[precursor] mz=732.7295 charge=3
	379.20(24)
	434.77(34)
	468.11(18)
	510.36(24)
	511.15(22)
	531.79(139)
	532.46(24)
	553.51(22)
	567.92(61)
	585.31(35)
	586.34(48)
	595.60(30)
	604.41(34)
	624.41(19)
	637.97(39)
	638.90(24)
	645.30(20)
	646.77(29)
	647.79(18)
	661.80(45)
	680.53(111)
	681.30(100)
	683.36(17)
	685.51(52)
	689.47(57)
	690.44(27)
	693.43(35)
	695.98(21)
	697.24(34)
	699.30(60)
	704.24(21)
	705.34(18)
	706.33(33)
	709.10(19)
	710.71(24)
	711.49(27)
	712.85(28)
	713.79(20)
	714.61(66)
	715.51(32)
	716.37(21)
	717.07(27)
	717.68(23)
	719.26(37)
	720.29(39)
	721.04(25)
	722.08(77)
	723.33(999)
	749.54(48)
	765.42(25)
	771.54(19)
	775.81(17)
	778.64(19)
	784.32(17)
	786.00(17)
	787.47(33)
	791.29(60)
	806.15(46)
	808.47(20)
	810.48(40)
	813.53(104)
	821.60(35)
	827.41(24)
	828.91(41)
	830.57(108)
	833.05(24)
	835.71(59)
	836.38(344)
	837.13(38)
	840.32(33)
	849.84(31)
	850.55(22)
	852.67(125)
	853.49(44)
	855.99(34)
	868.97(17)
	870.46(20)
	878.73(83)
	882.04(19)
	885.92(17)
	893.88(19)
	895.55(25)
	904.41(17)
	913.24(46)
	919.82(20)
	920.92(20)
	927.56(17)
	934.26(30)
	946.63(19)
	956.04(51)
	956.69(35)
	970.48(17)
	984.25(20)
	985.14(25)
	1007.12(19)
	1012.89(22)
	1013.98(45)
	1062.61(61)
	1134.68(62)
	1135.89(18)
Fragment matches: 852.67 is y7, 1062.61 is y9, 531.79 is y9++, 956.04 is y17++, 586.34 is b5, 699.30 is b6, 1134.68 is b10, 836.38 is b15++, 810.48 is b7-NH3, 853.49 is y7 M+1
Best candidate: [Carbamidomethyl]-LDGNEIKPPIPIDLVAC[Carbamidomethyl]FK
ID confidence: leaning
Lower-ranked matches: LD[Carbamidomethyl]GNEIKPPIPIDLVAC[Carbamidomethyl]FK (doubtful)
The doubt is over which residue is modified.
Protein: Keratocan (Kera, O35367)
Protein positions: 326-344

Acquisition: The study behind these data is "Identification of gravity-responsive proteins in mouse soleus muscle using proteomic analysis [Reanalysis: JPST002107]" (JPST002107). The biological source of the sample is Mus musculus. The sample: strain: C57BL/6J; material: soleus muscle; treatment: hindlimb unloading. The enzyme used for digestion was trypsin. Recorded on LTQ Orbitrap Elite. Fragment m/z values are accurate only to about 0.5.